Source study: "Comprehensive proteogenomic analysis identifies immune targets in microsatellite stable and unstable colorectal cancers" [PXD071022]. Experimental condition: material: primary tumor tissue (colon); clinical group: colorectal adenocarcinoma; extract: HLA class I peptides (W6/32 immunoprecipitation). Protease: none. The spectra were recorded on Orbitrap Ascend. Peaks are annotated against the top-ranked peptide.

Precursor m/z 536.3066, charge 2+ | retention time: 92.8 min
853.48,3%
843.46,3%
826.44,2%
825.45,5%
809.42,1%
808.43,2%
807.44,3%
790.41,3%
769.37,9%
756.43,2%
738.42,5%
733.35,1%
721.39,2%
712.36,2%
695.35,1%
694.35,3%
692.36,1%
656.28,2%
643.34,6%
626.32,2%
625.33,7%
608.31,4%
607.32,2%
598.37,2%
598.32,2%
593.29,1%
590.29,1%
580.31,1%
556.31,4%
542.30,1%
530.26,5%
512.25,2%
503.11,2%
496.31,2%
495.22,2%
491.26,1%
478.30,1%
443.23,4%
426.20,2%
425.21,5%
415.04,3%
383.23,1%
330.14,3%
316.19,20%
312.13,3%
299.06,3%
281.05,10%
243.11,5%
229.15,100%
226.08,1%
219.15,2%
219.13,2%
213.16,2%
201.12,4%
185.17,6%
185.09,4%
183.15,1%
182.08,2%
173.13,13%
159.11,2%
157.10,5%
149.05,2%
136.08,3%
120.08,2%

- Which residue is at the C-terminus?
  The residue is leucine or isoleucine (L/I).

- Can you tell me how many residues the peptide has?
  Number of residues: 10.

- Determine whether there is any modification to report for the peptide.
  No, none.

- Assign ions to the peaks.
  internal SP-28 157.10, a2 173.13, internal SP 185.09, b2 201.12, y2 229.15, internal NQ 243.11, internal NQS-18 312.13, y3 316.19, internal NQS 330.14, b4-18 425.21, b4-17 426.20, b4 443.23, b5-18 512.25, b5 530.26, b6-18 625.33, b6-17 626.32, b6 643.34, b7-18 738.42, b7 756.43, b8-18 825.45, b8-17 826.44, b8 843.46, y8-18 853.48

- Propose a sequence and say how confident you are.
  TVNQSLLSPL [99%]